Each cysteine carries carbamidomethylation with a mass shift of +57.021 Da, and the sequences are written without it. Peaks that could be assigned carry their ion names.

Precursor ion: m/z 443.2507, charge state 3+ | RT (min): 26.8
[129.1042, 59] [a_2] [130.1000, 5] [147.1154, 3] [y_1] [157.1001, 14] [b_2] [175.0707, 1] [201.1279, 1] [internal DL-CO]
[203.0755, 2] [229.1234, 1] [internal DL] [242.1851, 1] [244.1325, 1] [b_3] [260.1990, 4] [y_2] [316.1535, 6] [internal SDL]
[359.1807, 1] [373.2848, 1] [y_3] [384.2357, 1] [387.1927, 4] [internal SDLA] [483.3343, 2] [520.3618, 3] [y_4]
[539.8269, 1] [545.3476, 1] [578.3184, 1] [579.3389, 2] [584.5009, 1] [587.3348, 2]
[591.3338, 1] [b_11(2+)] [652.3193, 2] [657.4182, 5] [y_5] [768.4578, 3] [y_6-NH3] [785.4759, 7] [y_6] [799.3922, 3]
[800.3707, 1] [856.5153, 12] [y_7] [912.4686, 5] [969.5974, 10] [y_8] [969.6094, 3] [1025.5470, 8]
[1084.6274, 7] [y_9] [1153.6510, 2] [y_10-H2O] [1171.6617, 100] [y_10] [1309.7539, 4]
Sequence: GVSDLAQHFLLK, probability 99%
Mods: none
Monoisotopic mass: 1326.7296 Da
Error: +0.5 ppm
Share of listed intensity explained: 84%
Bonds covered: 10 of 11
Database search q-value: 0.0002
Stretches of unproven order: G1-V2

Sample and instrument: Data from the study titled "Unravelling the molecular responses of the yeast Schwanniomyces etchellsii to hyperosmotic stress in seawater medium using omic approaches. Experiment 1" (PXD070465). Cells lysed, protein cleaned on 1D SDS-PAGE gel, trypsin digestion; nanoLC C18, 45 min gradient, TripleTOF 6600plus in SWATH mode, spectral library from gel slices. Recorded for this sample: organism: Schwanniomyces etchellsii; strain: CECT 11406; material: yeast cells. Enzymatic digestion was performed using trypsin. Spectra were acquired on TripleTOF 6600+.